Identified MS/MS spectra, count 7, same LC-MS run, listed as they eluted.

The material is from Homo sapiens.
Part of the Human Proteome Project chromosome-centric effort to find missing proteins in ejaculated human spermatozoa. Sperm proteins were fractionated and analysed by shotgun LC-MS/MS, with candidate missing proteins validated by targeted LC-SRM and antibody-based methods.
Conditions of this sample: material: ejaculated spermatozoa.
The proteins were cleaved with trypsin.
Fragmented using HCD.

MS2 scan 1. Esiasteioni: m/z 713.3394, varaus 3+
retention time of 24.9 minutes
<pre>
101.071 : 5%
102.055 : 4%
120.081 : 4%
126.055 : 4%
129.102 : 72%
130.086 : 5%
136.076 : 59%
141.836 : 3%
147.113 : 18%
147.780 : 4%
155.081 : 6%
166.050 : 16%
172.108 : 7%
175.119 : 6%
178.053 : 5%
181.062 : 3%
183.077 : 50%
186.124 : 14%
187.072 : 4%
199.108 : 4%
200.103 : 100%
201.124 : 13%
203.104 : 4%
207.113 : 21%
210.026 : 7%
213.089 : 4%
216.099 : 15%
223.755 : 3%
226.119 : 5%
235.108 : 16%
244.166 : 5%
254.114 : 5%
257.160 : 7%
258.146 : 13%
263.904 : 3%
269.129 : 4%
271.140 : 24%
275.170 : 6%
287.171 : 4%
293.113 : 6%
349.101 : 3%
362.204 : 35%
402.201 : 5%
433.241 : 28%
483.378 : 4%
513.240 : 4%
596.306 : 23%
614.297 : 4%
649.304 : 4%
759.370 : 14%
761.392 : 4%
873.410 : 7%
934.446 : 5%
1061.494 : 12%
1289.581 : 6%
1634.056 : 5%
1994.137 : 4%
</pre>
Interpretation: AQAYQ[Deamidated]TGKDISTNYYASQK [very high, 99%]
Peaks accounted for: 101.071 imm. Q, 129.102 y(1)-H2O+, 130.086 y(1)-NH3+, 136.076 imm. Y, 147.113 y(1)+, 172.108 a(2)+, 183.077 b(2)-NH3+, 186.124 int. GK, 200.103 b(2)+, 201.124 int. IS, 207.113 int. AY-CO, 216.099 int. TN, 235.108 int. AY, 254.114 b(3)-NH3+, 257.160 y(2)-H2O+, 258.146 y(2)-NH3+, 271.140 b(3)+, 275.170 y(2)+, 287.171 int. TGK, 293.113 int. YQ[Deamidated], 362.204 y(3)+, 402.201 int. TGKD, 433.241 y(4)+, 596.306 y(5)+, 759.370 y(6)+, 873.410 y(7)+, 934.446 y(16)++, 1061.494 y(9)+

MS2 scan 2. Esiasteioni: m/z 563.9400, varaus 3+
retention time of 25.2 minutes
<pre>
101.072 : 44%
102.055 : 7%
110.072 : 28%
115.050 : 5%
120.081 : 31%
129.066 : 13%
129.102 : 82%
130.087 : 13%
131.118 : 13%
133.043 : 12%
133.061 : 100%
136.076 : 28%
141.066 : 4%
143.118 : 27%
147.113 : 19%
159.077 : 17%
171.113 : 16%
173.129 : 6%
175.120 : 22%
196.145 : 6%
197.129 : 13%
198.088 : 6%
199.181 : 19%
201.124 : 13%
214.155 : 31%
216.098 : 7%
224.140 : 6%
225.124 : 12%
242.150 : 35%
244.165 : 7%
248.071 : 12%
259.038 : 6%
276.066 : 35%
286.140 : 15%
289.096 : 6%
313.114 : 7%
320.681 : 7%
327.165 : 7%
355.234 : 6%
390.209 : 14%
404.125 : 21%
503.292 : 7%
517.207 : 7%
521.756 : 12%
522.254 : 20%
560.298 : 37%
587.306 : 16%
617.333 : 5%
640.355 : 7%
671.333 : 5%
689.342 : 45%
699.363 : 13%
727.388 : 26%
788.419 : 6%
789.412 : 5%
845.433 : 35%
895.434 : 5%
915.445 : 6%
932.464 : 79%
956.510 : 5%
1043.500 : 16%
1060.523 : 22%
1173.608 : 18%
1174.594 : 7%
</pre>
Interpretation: DC[Carbamidomethyl]QILQSGVEC[Carbamidomethyl]RPK [very high, 99%]
Peaks accounted for: 101.072 imm. Q, 102.055 imm. E, 129.102 y(1)-H2O+, 130.087 y(1)-NH3+, 133.043 imm. C(cam), 147.113 y(1)+, 244.165 y(2)+, 248.071 a(2)+, 276.066 b(2)+, 286.140 int. GVE, 355.234 int. QIL, 404.125 b(3)+, 517.207 b(4)+, 521.756 y(9)-H2O++, 522.254 y(9)-NH3++, 560.298 y(4)+, 587.306 y(10)++, 671.333 y(5)-H2O+, 689.342 y(5)+, 699.363 y(12)-NH3++, 845.433 y(7)+, 915.445 y(8)-NH3+, 932.464 y(8)+, 1043.500 y(9)-NH3+, 1060.523 y(9)+, 1173.608 y(10)+

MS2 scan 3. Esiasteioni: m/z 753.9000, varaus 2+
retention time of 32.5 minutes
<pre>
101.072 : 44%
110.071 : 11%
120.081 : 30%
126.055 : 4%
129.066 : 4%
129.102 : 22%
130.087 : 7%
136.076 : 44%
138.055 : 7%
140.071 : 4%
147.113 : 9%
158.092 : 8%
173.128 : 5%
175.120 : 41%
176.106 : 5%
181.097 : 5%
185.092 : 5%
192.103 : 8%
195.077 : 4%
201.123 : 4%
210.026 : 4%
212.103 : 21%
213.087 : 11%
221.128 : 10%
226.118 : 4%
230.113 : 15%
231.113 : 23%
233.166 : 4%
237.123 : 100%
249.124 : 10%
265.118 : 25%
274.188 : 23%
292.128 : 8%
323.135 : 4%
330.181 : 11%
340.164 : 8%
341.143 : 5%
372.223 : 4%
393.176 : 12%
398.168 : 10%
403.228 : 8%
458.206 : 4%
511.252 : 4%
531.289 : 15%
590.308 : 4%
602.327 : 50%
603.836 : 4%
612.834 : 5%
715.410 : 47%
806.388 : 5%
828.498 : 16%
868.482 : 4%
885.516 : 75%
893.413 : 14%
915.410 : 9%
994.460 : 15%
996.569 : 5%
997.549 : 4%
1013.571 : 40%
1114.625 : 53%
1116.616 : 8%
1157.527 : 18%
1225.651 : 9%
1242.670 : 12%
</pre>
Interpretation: TYQTQGLLAQEVR [very high, 99%]
Peaks accounted for: 101.072 imm. Q, 136.076 imm. Y, 158.092 y(1)-NH3+, 175.120 y(1)+, 212.103 int. QT-H2O, 230.113 int. QT, 237.123 a(2)+, 265.118 b(2)+, 274.188 y(2)+, 292.128 int. YQ, 393.176 b(3)+, 403.228 y(3)+, 531.289 y(4)+, 602.327 y(5)+, 612.834 y(11)-H2O++, 715.410 y(6)+, 828.498 y(7)+, 868.482 y(8)-NH3+, 885.516 y(8)+, 1013.571 y(9)+, 1114.625 y(10)+, 1225.651 y(11)-NH3+, 1242.670 y(11)+

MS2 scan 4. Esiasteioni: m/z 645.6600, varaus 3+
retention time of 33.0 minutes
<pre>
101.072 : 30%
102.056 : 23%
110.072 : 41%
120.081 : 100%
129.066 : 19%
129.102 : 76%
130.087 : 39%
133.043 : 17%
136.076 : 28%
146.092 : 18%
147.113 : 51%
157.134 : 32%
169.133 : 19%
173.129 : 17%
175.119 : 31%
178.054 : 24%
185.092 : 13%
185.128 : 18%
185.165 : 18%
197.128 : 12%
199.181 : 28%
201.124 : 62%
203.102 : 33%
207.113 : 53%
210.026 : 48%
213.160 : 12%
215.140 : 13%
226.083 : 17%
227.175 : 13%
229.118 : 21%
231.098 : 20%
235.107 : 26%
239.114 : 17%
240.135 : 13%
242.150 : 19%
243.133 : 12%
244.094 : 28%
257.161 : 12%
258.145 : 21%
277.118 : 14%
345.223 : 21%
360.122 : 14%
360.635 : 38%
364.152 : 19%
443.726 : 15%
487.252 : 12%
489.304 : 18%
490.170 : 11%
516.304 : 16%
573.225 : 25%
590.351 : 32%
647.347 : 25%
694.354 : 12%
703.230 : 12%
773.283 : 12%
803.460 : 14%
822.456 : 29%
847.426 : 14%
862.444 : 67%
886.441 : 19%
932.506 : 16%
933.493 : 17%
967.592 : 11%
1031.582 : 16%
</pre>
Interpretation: TEGGNNM[Oxidation]ALVENVTTLQK [high, 90%]
Peaks accounted for: 101.072 imm. Q, 102.056 imm. E, 129.102 y(1)-H2O+, 130.087 y(1)-NH3+, 147.113 y(1)+, 203.102 a(2)+, 231.098 b(2)+, 257.161 y(2)-H2O+, 258.145 y(2)-NH3+, 489.304 y(4)+, 573.225 b(6)+, 590.351 y(5)+, 703.230 b(7)-NH3+, 773.283 b(8)-H2O+, 803.460 y(7)+, 932.506 y(8)+, 1031.582 y(9)+

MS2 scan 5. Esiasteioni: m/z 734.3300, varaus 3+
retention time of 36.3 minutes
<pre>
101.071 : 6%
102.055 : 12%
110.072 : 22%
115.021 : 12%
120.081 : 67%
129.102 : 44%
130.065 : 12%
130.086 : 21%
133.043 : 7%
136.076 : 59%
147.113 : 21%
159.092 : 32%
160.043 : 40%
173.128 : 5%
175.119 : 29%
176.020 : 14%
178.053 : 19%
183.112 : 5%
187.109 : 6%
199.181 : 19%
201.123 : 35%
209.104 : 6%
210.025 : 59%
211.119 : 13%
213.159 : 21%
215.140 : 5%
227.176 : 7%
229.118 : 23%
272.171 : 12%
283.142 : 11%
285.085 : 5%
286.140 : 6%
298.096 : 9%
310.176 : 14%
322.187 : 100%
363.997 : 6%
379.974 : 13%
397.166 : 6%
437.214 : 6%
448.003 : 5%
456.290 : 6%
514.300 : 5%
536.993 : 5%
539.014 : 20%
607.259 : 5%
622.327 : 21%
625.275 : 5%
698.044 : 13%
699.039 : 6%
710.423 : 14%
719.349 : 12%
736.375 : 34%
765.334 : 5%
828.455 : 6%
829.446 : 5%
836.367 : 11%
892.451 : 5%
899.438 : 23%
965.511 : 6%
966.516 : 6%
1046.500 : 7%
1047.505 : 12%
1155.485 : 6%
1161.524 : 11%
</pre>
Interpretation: EVVC[Carbamidomethyl]HASAWDFYNGKDFR [high, 90%]
Peaks accounted for: 102.055 a(1)+, 110.072 imm. H, 120.081 imm. F, 133.043 imm. C(cam), 136.076 imm. Y, 159.092 imm. W, 175.119 y(1)+, 201.123 a(2)+, 209.104 int. HA, 229.118 b(2)+, 298.096 int. C[Carbamidomethyl]H, 310.176 b(3)-H2O+, 322.187 y(2)+, 397.166 int. VC[Carbamidomethyl]H, 437.214 y(3)+, 607.259 b(5)-H2O+, 622.327 y(5)+, 625.275 b(5)+, 719.349 y(6)-NH3+, 736.375 y(6)+, 765.334 b(7)-H2O+, 836.367 b(8)-H2O+, 899.438 y(7)+, 1046.500 y(8)+, 1155.485 b(10)+, 1161.524 y(9)+

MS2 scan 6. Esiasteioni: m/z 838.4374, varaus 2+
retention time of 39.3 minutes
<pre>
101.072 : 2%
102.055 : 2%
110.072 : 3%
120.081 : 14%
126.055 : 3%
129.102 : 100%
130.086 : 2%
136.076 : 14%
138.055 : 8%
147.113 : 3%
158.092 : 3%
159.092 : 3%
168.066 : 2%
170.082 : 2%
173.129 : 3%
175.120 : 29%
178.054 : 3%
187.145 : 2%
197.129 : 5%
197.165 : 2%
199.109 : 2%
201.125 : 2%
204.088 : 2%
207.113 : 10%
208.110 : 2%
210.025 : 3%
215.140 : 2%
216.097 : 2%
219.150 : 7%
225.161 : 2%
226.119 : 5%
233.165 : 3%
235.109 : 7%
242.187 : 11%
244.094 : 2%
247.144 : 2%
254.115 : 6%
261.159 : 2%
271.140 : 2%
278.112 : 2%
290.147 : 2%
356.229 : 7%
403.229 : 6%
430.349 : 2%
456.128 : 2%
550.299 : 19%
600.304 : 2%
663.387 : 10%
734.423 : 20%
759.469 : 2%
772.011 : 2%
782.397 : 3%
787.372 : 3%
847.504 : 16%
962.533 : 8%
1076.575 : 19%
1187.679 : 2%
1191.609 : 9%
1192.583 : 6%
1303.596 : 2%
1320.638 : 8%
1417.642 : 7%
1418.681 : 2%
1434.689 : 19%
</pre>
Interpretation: LKNEDNDIAIFIDR [very high, 99%]
Peaks accounted for: 102.055 imm. E, 120.081 imm. F, 158.092 y(1)-NH3+, 175.120 y(1)+, 216.097 int. NE-CO, 225.161 b(2)-NH3+, 233.165 int. IF-CO, 242.187 b(2)+, 244.094 int. NE, 261.159 int. IF, 290.147 y(2)+, 356.229 b(3)+, 403.229 y(3)+, 550.299 y(4)+, 600.304 b(5)+, 663.387 y(5)+, 734.423 y(6)+, 847.504 y(7)+, 962.533 y(8)+, 1076.575 y(9)+, 1191.609 y(10)+, 1320.638 y(11)+, 1417.642 y(12)-NH3+, 1434.689 y(12)+

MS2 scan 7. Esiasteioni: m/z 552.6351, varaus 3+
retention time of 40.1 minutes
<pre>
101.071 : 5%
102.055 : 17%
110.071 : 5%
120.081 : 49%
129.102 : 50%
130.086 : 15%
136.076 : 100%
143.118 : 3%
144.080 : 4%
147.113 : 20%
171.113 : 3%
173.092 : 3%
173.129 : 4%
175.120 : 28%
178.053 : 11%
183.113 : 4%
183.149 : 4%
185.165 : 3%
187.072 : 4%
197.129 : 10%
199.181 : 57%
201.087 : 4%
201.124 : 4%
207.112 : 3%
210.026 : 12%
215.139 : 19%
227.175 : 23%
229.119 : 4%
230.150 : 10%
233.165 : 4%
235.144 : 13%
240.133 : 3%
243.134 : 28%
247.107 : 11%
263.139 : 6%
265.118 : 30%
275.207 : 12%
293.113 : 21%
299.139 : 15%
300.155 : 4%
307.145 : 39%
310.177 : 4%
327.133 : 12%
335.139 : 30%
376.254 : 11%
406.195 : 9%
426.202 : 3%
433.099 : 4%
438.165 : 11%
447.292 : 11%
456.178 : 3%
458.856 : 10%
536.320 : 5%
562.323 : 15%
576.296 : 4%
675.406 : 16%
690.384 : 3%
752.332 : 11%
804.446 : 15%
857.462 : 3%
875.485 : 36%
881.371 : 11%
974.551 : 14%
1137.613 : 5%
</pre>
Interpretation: ILQ[Deamidated]YYVAELDATKK [very high, 98%]
Peaks accounted for: 102.055 imm. E, 129.102 y(1)-H2O+, 130.086 y(1)-NH3+, 136.076 imm. Y, 147.113 y(1)+, 199.181 a(2)+, 227.175 b(2)+, 275.207 y(2)+, 300.155 int. VAE, 376.254 y(3)+, 406.195 int. LQ[Deamidated]Y, 426.202 int. YYV, 447.292 y(4)+, 456.178 int. Q[Deamidated]YY, 562.323 y(5)+, 675.406 y(6)+, 804.446 y(7)+, 875.485 y(8)+, 974.551 y(9)+, 1137.613 y(10)+